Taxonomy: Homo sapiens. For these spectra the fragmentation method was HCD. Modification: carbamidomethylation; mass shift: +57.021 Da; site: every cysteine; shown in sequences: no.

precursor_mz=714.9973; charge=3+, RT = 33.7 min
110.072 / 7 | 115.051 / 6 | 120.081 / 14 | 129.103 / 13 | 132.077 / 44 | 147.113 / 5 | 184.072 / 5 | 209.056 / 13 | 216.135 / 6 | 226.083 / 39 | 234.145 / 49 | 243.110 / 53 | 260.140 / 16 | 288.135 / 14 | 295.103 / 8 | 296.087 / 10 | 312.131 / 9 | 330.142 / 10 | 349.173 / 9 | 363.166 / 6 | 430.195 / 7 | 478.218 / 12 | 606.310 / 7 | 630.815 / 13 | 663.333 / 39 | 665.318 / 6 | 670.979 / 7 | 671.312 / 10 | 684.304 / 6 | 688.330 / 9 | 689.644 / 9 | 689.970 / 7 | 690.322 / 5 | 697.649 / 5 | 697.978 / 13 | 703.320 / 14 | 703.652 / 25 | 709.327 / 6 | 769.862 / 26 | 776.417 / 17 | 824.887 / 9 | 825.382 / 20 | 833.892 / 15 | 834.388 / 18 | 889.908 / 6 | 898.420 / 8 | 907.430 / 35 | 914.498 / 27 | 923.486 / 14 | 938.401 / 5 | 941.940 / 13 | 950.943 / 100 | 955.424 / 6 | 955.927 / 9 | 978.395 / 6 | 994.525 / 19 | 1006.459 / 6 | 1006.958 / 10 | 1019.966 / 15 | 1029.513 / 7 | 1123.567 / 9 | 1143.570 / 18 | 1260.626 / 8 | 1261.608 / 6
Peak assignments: 110.07 H immonium, 120.08 F immonium, 129.10 y1-H2O, 147.11 y1, 216.14 y2-H2O, 226.08 b2-NH3, 234.15 y2, 243.11 b2, 312.13 b3-H2O, 330.14 b3, 349.17 y3, 363.17 QSF internal, 430.20 GKED internal, 478.22 y4, 606.31 y5, 630.82 y11++, 663.33 y6, 688.33 y12++, 709.33 precursor-NH3+++, 769.86 y13++, 776.42 y7, 825.38 y14-NH3++, 833.89 y14++, 834.39 y14++ isotope, 898.42 y15-H2O++, 907.43 y15++, 923.49 y8, 941.94 y16-H2O++, 950.94 y16++, 955.42 b16++, 955.93 b16++ isotope, 994.53 y9, 1006.46 y17-NH3++, 1006.96 y17-NH3++ isotope, 1123.57 y10, 1260.63 y11
Proposed sequence: NQSFQYDHEAFLGKEDSK
Match confidence: 99%
Competing matches: nothing close
Mods: none
Formula: C94H135N25O33
Theoretical neutral mass: 2141.9654 Da
Precursor error: +2.2 ppm
Share of listed intensity explained: 67%
Organism: Homo sapiens
Precursor neutral mass: 2141.970 Da
Residues the ladder does not order: N1-Q2